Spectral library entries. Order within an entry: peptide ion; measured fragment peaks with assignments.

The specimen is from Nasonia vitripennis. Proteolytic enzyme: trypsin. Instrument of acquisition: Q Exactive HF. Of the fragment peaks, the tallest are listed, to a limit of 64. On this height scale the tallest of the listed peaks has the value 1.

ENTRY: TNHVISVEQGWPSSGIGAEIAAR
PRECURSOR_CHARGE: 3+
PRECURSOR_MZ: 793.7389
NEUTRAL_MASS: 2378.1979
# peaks
Peak: 171.076, Intensity: 0.077
Peak: 171.112, Intensity: 0.032 int. GI
Peak: 175.119, Intensity: 0.035 y1
Peak: 181.097, Intensity: 0.067
Peak: 185.091, Intensity: 0.047 int. PS
Peak: 189.069, Intensity: 0.070
Peak: 199.107, Intensity: 0.050
Peak: 216.113, Intensity: 0.038 int. GW-CO
Peak: 234.090, Intensity: 0.139
Peak: 240.098, Intensity: 0.030
Peak: 244.107, Intensity: 0.034 int. GW
Peak: 254.112, Intensity: 0.029
Peak: 262.085, Intensity: 0.111
Peak: 280.165, Intensity: 0.099 y5^2+
Peak: 284.123, Intensity: 0.104
Peak: 298.176, Intensity: 0.107
Peak: 329.144, Intensity: 0.035 int. PSSG
Peak: 353.156, Intensity: 0.074 b3
Peak: 360.154, Intensity: 0.043
Peak: 414.236, Intensity: 0.050
Peak: 430.276, Intensity: 0.040 y4
Peak: 433.246, Intensity: 0.067
Peak: 447.185, Intensity: 0.059
Peak: 452.225, Intensity: 0.112 b4
Peak: 461.239, Intensity: 0.068
Peak: 541.243, Intensity: 0.036
Peak: 564.803, Intensity: 0.225 y12^2+
Peak: 565.307, Intensity: 0.263 b5
Peak: 572.389, Intensity: 0.031
Peak: 630.356, Intensity: 0.057 y6
Peak: 634.334, Intensity: 0.032 b6-H2O
Peak: 643.271, Intensity: 0.037
Peak: 643.421, Intensity: 0.116
Peak: 644.432, Intensity: 0.037
Peak: 652.345, Intensity: 0.043 b6
Peak: 687.372, Intensity: 0.422 y7
Peak: 687.862, Intensity: 0.103
Peak: 733.399, Intensity: 0.098 b7-H2O
Peak: 744.354, Intensity: 0.080
Peak: 744.869, Intensity: 0.033
Peak: 751.407, Intensity: 0.069 b7
Peak: 758.453, Intensity: 0.053
Peak: 800.467, Intensity: 0.052 y8
Peak: 820.417, Intensity: 0.031
Peak: 828.919, Intensity: 0.242
Peak: 857.483, Intensity: 0.146 y9
Peak: 880.448, Intensity: 0.094 b8
Peak: 910.450, Intensity: 0.143
Peak: 943.531, Intensity: 0.046
Peak: 944.517, Intensity: 0.175 y10
Peak: 960.481, Intensity: 0.036
Peak: 1008.510, Intensity: 0.063 b9
Peak: 1014.586, Intensity: 0.078
Peak: 1031.547, Intensity: 0.159 y11
Peak: 1048.510, Intensity: 0.036 b10-NH3
Peak: 1059.037, Intensity: 0.046
Peak: 1059.539, Intensity: 0.068
Peak: 1065.530, Intensity: 0.303 b10
Peak: 1110.587, Intensity: 0.062 y12-H2O
Peak: 1128.599, Intensity: 1.000 y12
Peak: 1223.621, Intensity: 0.070 a11
Peak: 1251.611, Intensity: 0.129 b11
Peak: 1373.715, Intensity: 0.192
Peak: 1656.833, Intensity: 0.084
$$$$
Confidence: 0.99

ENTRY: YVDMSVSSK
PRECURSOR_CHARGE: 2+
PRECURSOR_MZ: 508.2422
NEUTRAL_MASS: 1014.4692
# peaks
Peak: 72.081, Intensity: 0.197 immonium V
Peak: 84.045, Intensity: 0.077
Peak: 84.081, Intensity: 0.270 immonium K-NH3
Peak: 86.097, Intensity: 0.354
Peak: 101.071, Intensity: 0.074
Peak: 101.107, Intensity: 0.039 immonium K
Peak: 102.055, Intensity: 0.143
Peak: 110.071, Intensity: 0.166
Peak: 120.081, Intensity: 0.109
Peak: 129.066, Intensity: 0.065
Peak: 129.102, Intensity: 0.457 y1-H2O
Peak: 130.065, Intensity: 0.106
Peak: 130.086, Intensity: 0.081 y1-NH3
Peak: 131.081, Intensity: 0.061
Peak: 136.075, Intensity: 1.000 immonium Y
Peak: 147.112, Intensity: 0.188 y1
Peak: 157.060, Intensity: 0.050
Peak: 173.128, Intensity: 0.086
Peak: 175.118, Intensity: 0.130
Peak: 185.164, Intensity: 0.044
Peak: 187.144, Intensity: 0.345
Peak: 196.144, Intensity: 0.041
Peak: 197.128, Intensity: 0.279
Peak: 201.123, Intensity: 0.048
Peak: 214.154, Intensity: 0.071
Peak: 215.103, Intensity: 0.045
Peak: 215.138, Intensity: 0.413
Peak: 218.150, Intensity: 0.073
Peak: 224.139, Intensity: 0.041
Peak: 225.122, Intensity: 0.084
Peak: 234.144, Intensity: 0.049 y2
Peak: 235.143, Intensity: 0.833 a2
Peak: 243.133, Intensity: 0.041
Peak: 263.138, Intensity: 0.114 b2
Peak: 316.095, Intensity: 0.056
Peak: 321.176, Intensity: 0.166 y3
Peak: 332.190, Intensity: 0.056
Peak: 351.172, Intensity: 0.047
Peak: 360.196, Intensity: 0.042
Peak: 378.164, Intensity: 0.062 b3
Peak: 386.701, Intensity: 0.222
Peak: 403.229, Intensity: 0.039
Peak: 415.164, Intensity: 0.047
Peak: 420.243, Intensity: 0.055 y4
Peak: 445.275, Intensity: 0.048
Peak: 447.233, Intensity: 0.041
Peak: 497.255, Intensity: 0.079
Peak: 499.270, Intensity: 0.190
Peak: 499.729, Intensity: 0.043 prec-NH3^2+
Peak: 516.312, Intensity: 0.083
Peak: 532.270, Intensity: 0.053
Peak: 546.305, Intensity: 0.067
Peak: 638.315, Intensity: 0.112 y6
Peak: 645.355, Intensity: 0.141
Peak: 675.353, Intensity: 0.073
Peak: 700.362, Intensity: 0.044
Peak: 701.347, Intensity: 0.113
Peak: 735.326, Intensity: 0.039 y7-H2O
Peak: 753.342, Intensity: 0.560 y7
Peak: 756.384, Intensity: 0.067
Peak: 772.397, Intensity: 0.156
Peak: 774.398, Intensity: 0.135
Peak: 799.432, Intensity: 0.098
Peak: 852.412, Intensity: 0.091 y8
$$$$
Confidence: 0.99

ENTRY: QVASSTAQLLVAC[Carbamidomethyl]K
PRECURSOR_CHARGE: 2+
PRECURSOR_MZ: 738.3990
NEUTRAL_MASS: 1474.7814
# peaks
Peak: 102.055, Intensity: 0.076
Peak: 110.071, Intensity: 0.276
Peak: 120.081, Intensity: 0.146
Peak: 129.102, Intensity: 0.693 y1-H2O
Peak: 130.086, Intensity: 0.180 y1-NH3
Peak: 131.081, Intensity: 0.087 int. AS-CO
Peak: 133.043, Intensity: 0.079 immonium C(cam)
Peak: 136.075, Intensity: 0.342
Peak: 147.112, Intensity: 0.345 y1
Peak: 155.118, Intensity: 0.101
Peak: 159.076, Intensity: 0.083 int. AS
Peak: 159.091, Intensity: 0.070
Peak: 173.128, Intensity: 0.073
Peak: 175.119, Intensity: 0.198
Peak: 182.129, Intensity: 0.238
Peak: 183.113, Intensity: 0.506
Peak: 186.087, Intensity: 0.089
Peak: 200.139, Intensity: 1.000 a2
Peak: 201.123, Intensity: 0.092
Peak: 210.124, Intensity: 0.193 b2-H2O
Peak: 211.107, Intensity: 0.137 b2-NH3
Peak: 215.139, Intensity: 0.111
Peak: 228.134, Intensity: 0.459 b2
Peak: 233.164, Intensity: 0.082
Peak: 234.144, Intensity: 0.216
Peak: 240.133, Intensity: 0.082
Peak: 243.134, Intensity: 0.078
Peak: 261.156, Intensity: 0.141
Peak: 268.128, Intensity: 0.073
Peak: 281.159, Intensity: 0.154 b3-H2O
Peak: 282.143, Intensity: 0.188 b3-NH3
Peak: 299.172, Intensity: 0.190 b3
Peak: 307.143, Intensity: 0.342 y2
Peak: 341.181, Intensity: 0.079
Peak: 351.166, Intensity: 0.085
Peak: 369.175, Intensity: 0.163 b4-NH3
Peak: 378.180, Intensity: 0.542 y3
Peak: 394.174, Intensity: 0.083
Peak: 477.249, Intensity: 0.408 y4
Peak: 478.265, Intensity: 0.885
Peak: 545.282, Intensity: 0.080
Peak: 590.333, Intensity: 0.281 y5
Peak: 591.320, Intensity: 0.084
Peak: 606.323, Intensity: 0.081
Peak: 610.286, Intensity: 0.082
Peak: 703.419, Intensity: 0.165 y6
Peak: 715.395, Intensity: 0.125
Peak: 729.389, Intensity: 0.622 prec-H2O^2+
Peak: 811.417, Intensity: 0.073
Peak: 814.451, Intensity: 0.139 y7-NH3
Peak: 831.473, Intensity: 0.202 y7
Peak: 868.454, Intensity: 0.099 b9-H2O
Peak: 869.447, Intensity: 0.117
Peak: 875.446, Intensity: 0.083
Peak: 884.444, Intensity: 0.069
Peak: 902.516, Intensity: 0.272 y8
Peak: 981.537, Intensity: 0.121 b10-H2O
Peak: 1003.564, Intensity: 0.221 y9
Peak: 1090.596, Intensity: 0.213 y10
Peak: 1104.546, Intensity: 0.124
Peak: 1105.077, Intensity: 0.104
Peak: 1177.623, Intensity: 0.242 y11
Peak: 1181.612, Intensity: 0.076
Peak: 1248.660, Intensity: 0.512 y12
$$$$
Confidence: 0.99

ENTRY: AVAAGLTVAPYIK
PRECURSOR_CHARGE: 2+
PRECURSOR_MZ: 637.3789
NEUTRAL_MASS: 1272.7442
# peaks
Peak: 101.071, Intensity: 0.104
Peak: 110.071, Intensity: 0.074
Peak: 115.086, Intensity: 0.074 int. AA-CO
Peak: 120.081, Intensity: 0.437
Peak: 129.102, Intensity: 0.582 y1-H2O
Peak: 130.085, Intensity: 0.140 y1-NH3
Peak: 133.042, Intensity: 0.080
Peak: 136.075, Intensity: 0.184 immonium Y
Peak: 143.082, Intensity: 0.119 int. AA
Peak: 143.117, Intensity: 1.000 a2
Peak: 147.112, Intensity: 0.290 y1
Peak: 159.090, Intensity: 0.114
Peak: 169.133, Intensity: 0.115
Peak: 171.112, Intensity: 0.917 b2
Peak: 175.118, Intensity: 0.173
Peak: 185.091, Intensity: 0.089
Peak: 186.123, Intensity: 0.214
Peak: 197.128, Intensity: 0.252
Peak: 200.103, Intensity: 0.139 int. AAG
Peak: 201.122, Intensity: 0.076 int. TV
Peak: 207.112, Intensity: 0.103
Peak: 242.149, Intensity: 0.717 b3
Peak: 244.091, Intensity: 0.116
Peak: 260.196, Intensity: 0.111 y2
Peak: 261.123, Intensity: 0.113 int. PY
Peak: 271.138, Intensity: 0.083
Peak: 274.118, Intensity: 0.122
Peak: 283.102, Intensity: 0.092
Peak: 285.191, Intensity: 0.200 a4
Peak: 288.203, Intensity: 0.223
Peak: 313.186, Intensity: 0.170 b4
Peak: 338.144, Intensity: 0.170
Peak: 374.204, Intensity: 0.089 int. PYI
Peak: 377.217, Intensity: 0.073
Peak: 464.249, Intensity: 0.101
Peak: 494.261, Intensity: 0.198
Peak: 520.311, Intensity: 0.785 y4
Peak: 591.349, Intensity: 0.380 y5
Peak: 593.295, Intensity: 0.107
Peak: 594.392, Intensity: 0.082
Peak: 628.825, Intensity: 0.109
Peak: 629.327, Intensity: 0.134
Peak: 644.362, Intensity: 0.082
Peak: 690.418, Intensity: 0.250 y6
Peak: 706.380, Intensity: 0.102
Peak: 731.402, Intensity: 0.323
Peak: 742.409, Intensity: 0.078
Peak: 791.464, Intensity: 0.542 y7
Peak: 806.413, Intensity: 0.106
Peak: 826.458, Intensity: 0.091
Peak: 844.484, Intensity: 0.182
Peak: 853.411, Intensity: 0.091
Peak: 855.495, Intensity: 0.081
Peak: 867.358, Intensity: 0.086
Peak: 868.366, Intensity: 0.116
Peak: 890.459, Intensity: 0.104
Peak: 904.550, Intensity: 0.121 y8
Peak: 905.539, Intensity: 0.077
Peak: 919.494, Intensity: 0.087
Peak: 961.570, Intensity: 0.470 y9
Peak: 987.515, Intensity: 0.076
Peak: 1032.593, Intensity: 0.310
Peak: 1038.469, Intensity: 0.075
Peak: 1103.649, Intensity: 0.214 y11
$$$$
Confidence: 0.99